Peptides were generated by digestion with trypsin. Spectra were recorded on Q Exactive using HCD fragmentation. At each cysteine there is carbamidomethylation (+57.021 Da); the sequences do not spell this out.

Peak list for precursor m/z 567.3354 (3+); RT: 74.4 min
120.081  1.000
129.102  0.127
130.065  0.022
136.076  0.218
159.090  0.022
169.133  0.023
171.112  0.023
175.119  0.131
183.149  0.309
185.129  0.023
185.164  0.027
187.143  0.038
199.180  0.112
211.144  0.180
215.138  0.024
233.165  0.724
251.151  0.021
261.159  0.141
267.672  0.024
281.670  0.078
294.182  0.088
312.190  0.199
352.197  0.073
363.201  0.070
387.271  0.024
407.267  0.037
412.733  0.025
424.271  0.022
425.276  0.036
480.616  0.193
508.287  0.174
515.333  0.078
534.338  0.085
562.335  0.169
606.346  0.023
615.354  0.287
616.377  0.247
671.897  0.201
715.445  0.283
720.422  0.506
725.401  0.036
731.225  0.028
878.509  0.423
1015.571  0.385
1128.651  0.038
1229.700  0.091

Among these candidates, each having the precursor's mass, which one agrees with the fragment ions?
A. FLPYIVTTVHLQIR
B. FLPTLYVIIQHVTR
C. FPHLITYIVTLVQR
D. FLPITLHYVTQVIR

D fits best. Matched b and y ions: 4 for A, 5 for B, 4 for C and 14 for D.

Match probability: 0.99
Annotated peaks:
120.081 F immonium
233.165 a2+
720.422 y12++
878.509 y7+
1015.571 y8+
183.149 internal-LP-CO
615.354 y10++
715.445 y6+
616.377 y5+
136.076 Y immonium
671.897 y11++
312.190 internal-PIT
480.616 y12+++
211.144 internal-LP
508.287 y8++
562.335 internal-PITLH
261.159 b2+
175.119 y1+
1229.700 y10+
294.182 internal-PIT-H2O
515.333 y4+
352.197 internal-TLH
187.143 internal-IT-CO
1128.651 y9+
725.401 internal-PITLHY
425.276 internal-LPIT
387.271 y3+
215.138 internal-IT
606.346 y10-H2O++
251.151 internal-LH